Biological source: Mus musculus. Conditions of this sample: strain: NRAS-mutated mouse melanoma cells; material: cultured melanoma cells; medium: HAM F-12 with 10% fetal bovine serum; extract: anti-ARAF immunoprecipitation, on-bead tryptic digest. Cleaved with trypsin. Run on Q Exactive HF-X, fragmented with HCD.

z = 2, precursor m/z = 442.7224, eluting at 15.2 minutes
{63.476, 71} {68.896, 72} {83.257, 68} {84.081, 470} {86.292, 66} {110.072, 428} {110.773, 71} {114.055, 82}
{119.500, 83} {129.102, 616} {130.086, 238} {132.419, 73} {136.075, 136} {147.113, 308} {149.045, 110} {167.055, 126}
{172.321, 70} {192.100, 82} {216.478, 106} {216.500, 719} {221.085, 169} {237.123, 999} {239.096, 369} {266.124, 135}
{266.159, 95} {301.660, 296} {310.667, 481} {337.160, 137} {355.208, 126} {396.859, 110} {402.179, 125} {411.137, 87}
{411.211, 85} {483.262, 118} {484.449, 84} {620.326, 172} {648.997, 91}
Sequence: TYHQAHK, probability 90%
Modifications: none
Intensity explained: 60%
Backbone bonds with an ion: 4 of 6
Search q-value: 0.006
Taxon: Mus musculus
Observed mass: 883.430 Da
Order not fixed by the main ion series: T1-Y2, A5-H6
Fragment matches:
84.081 → imm K-NH3
110.072 → imm H
129.102 → y1-H2O
130.086 → y1-NH3
136.075 → imm Y
147.113 → y1
237.123 → a2
266.124 → HQ internal
266.159 → y2-H2O
310.667 → y5^2
337.160 → HQA internal
355.208 → y3
402.179 → b3
483.262 → y4
620.326 → y5